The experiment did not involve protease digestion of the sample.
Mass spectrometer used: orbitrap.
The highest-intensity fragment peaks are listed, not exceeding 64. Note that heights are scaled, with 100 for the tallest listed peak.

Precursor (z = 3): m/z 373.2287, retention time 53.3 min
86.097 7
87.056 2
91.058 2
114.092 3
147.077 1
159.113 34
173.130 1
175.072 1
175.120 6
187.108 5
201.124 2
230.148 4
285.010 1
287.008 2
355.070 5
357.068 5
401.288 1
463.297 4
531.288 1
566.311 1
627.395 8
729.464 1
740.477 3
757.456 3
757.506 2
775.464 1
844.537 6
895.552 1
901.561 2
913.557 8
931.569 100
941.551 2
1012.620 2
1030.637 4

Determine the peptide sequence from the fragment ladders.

For the precursor at m/z 373.2287 in charge state 3+, the neutral mass is 1116.664 Da.

For the y series, read from the C-terminus and start from water plus a proton (19.018):
y1 175.120: +156.102 = R
y3 401.288: +226.168 = a gap consistent with L/I + L/I
y(n) 757.506: +356.218 = residues left unassigned
y(n) 844.537: +87.031 = S
y(n) 931.569: +87.032 = S
y(n) 1030.637: +99.068 = V
Remaining mass between the last y ion and MH+: 87.03 = S

Together the steps give SVSS{356.218}{226.168}R, with each open stretch written as its mass.

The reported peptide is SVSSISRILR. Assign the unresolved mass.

ISR weighs 356.217, for the gap of 356.218.
IL weighs 226.168, for the gap of 226.168.
Peptide mass: 1116.662 Da (calculated).

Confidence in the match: near certain, 99%
Fragment annotation: y1 at 175.120, y3 at 401.288, y6 at 757.506, y7 at 844.537, y8 at 931.569, y9 at 1030.637, b2 at 187.108, y5-NH3 at 627.395, y6-NH3 at 740.477, y8-H2O at 913.557, y9-H2O at 1012.620, a2 at 159.113, internal SS-CO at 147.077, internal SI-CO at 173.130, internal SS at 175.072, internal SI at 201.124, Imm-L/I at 86.097